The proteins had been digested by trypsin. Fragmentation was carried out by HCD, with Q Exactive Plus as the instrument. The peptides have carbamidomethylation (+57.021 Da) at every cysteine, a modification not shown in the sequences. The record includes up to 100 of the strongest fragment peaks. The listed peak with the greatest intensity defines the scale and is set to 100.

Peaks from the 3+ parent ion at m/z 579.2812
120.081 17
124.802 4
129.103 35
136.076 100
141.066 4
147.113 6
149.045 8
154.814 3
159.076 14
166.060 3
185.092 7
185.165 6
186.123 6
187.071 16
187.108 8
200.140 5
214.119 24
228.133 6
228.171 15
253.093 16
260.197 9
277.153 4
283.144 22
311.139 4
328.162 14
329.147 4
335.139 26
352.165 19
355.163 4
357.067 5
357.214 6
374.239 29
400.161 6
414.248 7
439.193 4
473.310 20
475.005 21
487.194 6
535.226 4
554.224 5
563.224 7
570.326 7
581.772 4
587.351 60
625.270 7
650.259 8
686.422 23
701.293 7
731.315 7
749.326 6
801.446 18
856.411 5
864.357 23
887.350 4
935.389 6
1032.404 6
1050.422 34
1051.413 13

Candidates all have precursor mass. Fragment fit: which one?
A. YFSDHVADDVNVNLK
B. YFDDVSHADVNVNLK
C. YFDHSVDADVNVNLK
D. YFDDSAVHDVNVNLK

Select C (YFDHSVDADVNVNLK). The matched b and y ions number 12 for A, 11 for B, 14 for C and 10 for D.

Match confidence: 0.99
Labelled peaks:
imm. F: 120.081
y(1)-H2O: 129.103
imm. Y: 136.076
y(1): 147.113
int DA-CO: 159.076
int VN-CO: 186.123
int DA: 187.071
int SV: 187.108
int NL-CO: 200.140
int VN: 214.119
int NL: 228.133
int DH: 253.093
y(2): 260.197
a(2): 283.144
b(2): 311.139
int NVN: 328.162
int DVN: 329.147
y(3)-NH3: 357.214
y(3): 374.239
int FDH: 400.161
int DHSV: 439.193
y(4): 473.310
int FDHS: 487.194
a(4): 535.226
b(4): 563.224
y(5)-NH3: 570.326
y(5): 587.351
b(5): 650.259
y(6): 686.422
b(6)-H2O: 731.315
b(6): 749.326
y(7): 801.446
b(7): 864.357
b(8): 935.389
b(9)-H2O: 1032.404
b(9): 1050.422